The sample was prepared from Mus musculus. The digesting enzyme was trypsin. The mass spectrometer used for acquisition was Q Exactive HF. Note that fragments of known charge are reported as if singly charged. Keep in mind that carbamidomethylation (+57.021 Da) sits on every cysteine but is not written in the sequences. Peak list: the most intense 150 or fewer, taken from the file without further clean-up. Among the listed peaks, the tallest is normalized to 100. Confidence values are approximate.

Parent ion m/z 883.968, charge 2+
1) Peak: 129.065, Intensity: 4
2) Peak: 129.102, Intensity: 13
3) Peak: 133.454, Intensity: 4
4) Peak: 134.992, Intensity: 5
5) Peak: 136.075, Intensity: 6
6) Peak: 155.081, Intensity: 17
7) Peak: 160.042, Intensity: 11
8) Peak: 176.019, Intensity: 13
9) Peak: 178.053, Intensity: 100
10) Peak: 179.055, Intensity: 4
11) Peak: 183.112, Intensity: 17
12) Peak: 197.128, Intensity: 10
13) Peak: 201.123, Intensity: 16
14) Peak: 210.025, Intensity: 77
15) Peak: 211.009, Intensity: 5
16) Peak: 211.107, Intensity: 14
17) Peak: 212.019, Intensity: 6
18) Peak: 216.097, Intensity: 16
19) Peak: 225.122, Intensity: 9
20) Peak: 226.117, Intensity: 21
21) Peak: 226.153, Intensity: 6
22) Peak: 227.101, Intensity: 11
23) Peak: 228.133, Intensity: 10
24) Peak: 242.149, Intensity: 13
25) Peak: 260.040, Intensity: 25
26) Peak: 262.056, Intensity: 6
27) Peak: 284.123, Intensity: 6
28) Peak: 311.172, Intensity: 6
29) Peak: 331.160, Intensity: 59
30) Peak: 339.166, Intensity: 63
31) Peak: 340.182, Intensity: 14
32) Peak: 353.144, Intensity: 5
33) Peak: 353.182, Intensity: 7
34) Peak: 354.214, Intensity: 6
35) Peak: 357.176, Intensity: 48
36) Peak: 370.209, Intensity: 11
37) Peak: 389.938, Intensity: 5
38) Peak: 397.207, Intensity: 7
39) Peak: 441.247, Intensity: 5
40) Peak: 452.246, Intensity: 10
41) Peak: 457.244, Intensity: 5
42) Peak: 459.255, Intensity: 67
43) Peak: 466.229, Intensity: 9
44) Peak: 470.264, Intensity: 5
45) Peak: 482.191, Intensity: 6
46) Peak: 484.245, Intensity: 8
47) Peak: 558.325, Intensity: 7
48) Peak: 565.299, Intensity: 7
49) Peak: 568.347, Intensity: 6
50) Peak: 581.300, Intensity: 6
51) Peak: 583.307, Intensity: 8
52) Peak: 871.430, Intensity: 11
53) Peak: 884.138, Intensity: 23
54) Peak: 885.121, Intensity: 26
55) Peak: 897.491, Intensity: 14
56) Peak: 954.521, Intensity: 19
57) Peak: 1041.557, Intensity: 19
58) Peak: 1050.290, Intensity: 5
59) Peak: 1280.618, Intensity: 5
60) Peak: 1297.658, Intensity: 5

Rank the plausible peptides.
EVQLQQSGPELVKPGAS 99%

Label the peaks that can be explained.
331.160  y4
459.255  y5 +K
558.325  y6 +V
897.491  y9 +PEL
954.521  y10 +G
1041.557  y11 +S
1297.658  y13 +QQ
357.176  b3 +EVQ
470.264  b4 +L
216.097  y3-H2O
441.247  y5-H2O
211.107  b2-H2O
339.166  b3-H2O
452.246  b4-H2O
581.300  b5-NH3
201.123  a2
129.065  internal GA
155.081  internal GP
226.117  internal PGA
226.153  internal KP
227.101  internal PE
228.133  internal VQ
242.149  internal QL
284.123  internal GPE
354.214  internal KPGA
370.209  internal QLQ
397.207  internal GPEL

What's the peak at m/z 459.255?
The peak at m/z 459.255 is assigned to y5, which represents the last 5 residues (KPGAS), charge 1+.

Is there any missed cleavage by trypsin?
Missed sites: 0.

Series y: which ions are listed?
y4, y5, y6, y9, y10, y11 and y13.